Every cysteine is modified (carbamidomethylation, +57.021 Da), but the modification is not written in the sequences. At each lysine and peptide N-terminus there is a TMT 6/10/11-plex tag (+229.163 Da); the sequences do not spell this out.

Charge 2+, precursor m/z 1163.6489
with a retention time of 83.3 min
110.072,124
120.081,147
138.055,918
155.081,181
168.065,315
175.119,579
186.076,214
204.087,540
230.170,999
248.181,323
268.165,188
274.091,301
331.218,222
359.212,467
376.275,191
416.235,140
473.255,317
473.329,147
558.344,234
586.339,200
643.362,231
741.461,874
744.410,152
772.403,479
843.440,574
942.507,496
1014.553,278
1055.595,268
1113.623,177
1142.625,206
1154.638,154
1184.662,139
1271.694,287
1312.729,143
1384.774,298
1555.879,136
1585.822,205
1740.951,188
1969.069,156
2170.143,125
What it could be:
#1 EGGLGEAVLSAVGSEPGIVVTR | high
Molecular formula: C98[13C]4H173N26[15N]O34
Intensity explained: 70%
Source protein: Transketolase (TKTL2, A0A669DGC0)
Organism: Oreochromis niloticus
Interpreted peaks:
175.119,y(1)
741.461,y(7)
1014.553,y(10)
1113.623,y(11)
1184.662,y(12)
1271.694,y(13)
1384.774,y(14)
1740.951,y(18)
359.212,b(1)
416.235,b(2)
473.255,b(3)
586.339,b(4)
643.362,b(5)
772.403,b(6)
843.440,b(7)
942.507,b(8)
1055.595,b(9)
1142.625,b(10)
1312.729,b(12)
1585.822,b(15)
331.218,a(1)
558.344,a(4)
744.410,a(6)
1154.638,p-18^2
155.081,int PG
268.165,int PGI
230.170,cleaved tag

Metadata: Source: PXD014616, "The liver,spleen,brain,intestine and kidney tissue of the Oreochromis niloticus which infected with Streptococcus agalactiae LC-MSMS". The biological material was derived from Oreochromis niloticus niloticus. Conditions of this sample: fraction: 10. For digestion, trypsin was used. Fragmentation: HCD; instrument: Q Exactive.